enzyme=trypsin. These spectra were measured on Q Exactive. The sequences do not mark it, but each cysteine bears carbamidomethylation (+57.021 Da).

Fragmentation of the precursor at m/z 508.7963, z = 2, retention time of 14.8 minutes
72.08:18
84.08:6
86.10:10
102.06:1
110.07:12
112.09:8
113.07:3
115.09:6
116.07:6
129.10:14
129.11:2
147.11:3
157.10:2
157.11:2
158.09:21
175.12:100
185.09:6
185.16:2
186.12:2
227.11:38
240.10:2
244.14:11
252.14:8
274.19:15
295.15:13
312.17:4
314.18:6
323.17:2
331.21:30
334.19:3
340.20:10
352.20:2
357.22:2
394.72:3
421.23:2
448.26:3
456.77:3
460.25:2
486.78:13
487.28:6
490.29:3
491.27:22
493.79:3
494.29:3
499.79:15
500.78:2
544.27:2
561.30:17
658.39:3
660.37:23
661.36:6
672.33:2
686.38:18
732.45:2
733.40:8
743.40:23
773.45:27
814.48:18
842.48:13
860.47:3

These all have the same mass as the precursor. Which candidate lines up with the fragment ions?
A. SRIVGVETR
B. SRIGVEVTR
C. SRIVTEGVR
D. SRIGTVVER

Candidate C.

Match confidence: 99%
Peaks accounted for: 175.12: y1, 274.19: y2, 331.21: y3, 460.25: y4, 561.30: y5, 660.37: y6, 773.45: y7, 244.14: b2, 357.22: b3, 686.38: b6, 842.48: b8, 157.11: y1-H2O, 158.09: y1-NH3, 314.18: y3-NH3, 544.27: y5-NH3, 456.77: y8-NH3^2+, 227.11: b2-NH3, 340.20: b3-NH3, 658.39: a6, 814.48: a8, 499.79: p-H2O^2+, 129.10: internal GV-CO, 157.10: internal GV, 72.08: immonium V, 86.10: immonium L/I, 102.06: immonium E, 112.09: immonium R-NH3, 129.11: immonium R